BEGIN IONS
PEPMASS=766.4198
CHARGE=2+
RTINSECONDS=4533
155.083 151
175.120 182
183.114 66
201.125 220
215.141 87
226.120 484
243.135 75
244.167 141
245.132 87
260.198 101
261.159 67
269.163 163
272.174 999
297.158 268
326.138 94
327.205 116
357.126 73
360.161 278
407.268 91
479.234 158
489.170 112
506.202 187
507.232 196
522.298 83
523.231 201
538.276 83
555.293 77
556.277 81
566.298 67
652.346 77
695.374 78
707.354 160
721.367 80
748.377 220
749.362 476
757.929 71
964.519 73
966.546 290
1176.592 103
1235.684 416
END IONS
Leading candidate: PGAAPTAPQLLQDPR (0.90)
Formula: C67H110N20O21
Calculated monoisotopic mass: 1530.8154 Da
Intensity explained: 44%
Backbone bonds with an ion: 6 of 14
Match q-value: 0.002
Neutral mass: 1530.825 Da
Order taken from the database: P1-G2, P5-A7, P8-D13
Peak annotations: y(2) (272.17); b(3) (226.12); y(11) (1235.68); y(8) (966.55); b(4) (297.16); y(1) (175.12); a(4) (269.16); b(2) (155.08); int. PQLLQD (695.37); b(7) (566.30)

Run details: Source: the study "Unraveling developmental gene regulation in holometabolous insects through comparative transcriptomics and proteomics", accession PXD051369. The analysed material came from Bombyx mori. Conditions of this sample: material: whole animal; time: egg, freshly laid (white); stage: egg. Protease used: trypsin. MS2 spectra: HCD, acquired on Orbitrap Exploris 480.